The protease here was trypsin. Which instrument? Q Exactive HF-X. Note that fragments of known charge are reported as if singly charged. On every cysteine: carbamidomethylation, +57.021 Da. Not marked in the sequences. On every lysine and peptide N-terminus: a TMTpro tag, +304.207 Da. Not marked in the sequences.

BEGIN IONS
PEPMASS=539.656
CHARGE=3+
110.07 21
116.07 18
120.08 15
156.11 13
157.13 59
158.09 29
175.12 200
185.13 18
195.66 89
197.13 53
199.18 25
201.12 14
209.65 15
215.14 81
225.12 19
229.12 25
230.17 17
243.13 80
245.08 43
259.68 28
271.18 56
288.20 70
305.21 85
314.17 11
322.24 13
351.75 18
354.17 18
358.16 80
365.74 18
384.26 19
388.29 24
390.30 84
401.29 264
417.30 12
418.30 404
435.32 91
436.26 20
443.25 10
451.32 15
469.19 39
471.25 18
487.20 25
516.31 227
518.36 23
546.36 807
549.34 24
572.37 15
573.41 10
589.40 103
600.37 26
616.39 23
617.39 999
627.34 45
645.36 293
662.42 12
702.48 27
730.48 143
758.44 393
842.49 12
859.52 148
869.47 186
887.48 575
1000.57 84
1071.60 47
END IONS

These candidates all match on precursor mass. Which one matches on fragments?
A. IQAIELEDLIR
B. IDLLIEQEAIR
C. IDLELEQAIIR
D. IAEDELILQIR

Choice A (IQAIELEDLIR). Matching b and y ions: 14 for A, 3 for B, 5 for C and 3 for D.

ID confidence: 99%
Ion assignments: int AI-CO (157.13), y1-NH3 (158.09), y1 (175.12), int AI (185.13), int DL-CO (201.12), int IE-CO (215.14), int IE-H2O (225.12), int DL (229.12), int IE (243.13), int ED (245.08), y2-NH3 (271.18), y2 (288.20), cleaved tag (305.21), int AIE (314.17), int LED (358.16), y3-NH3 (384.26), a1 (390.30), y3 (401.29), b1 (418.30), int LEDL (471.25), int ELED (487.20), y4 (516.31), a2 (518.36), b2 (546.36), a3 (589.40), b3-NH3 (600.37), b3 (617.39), y5-H2O (627.34), y5 (645.36), a4 (702.48), b4 (730.48), y6 (758.44), b5-NH3 (842.49), b5 (859.52), y7-H2O (869.47), y7 (887.48), y8 (1000.57), y9 (1071.60)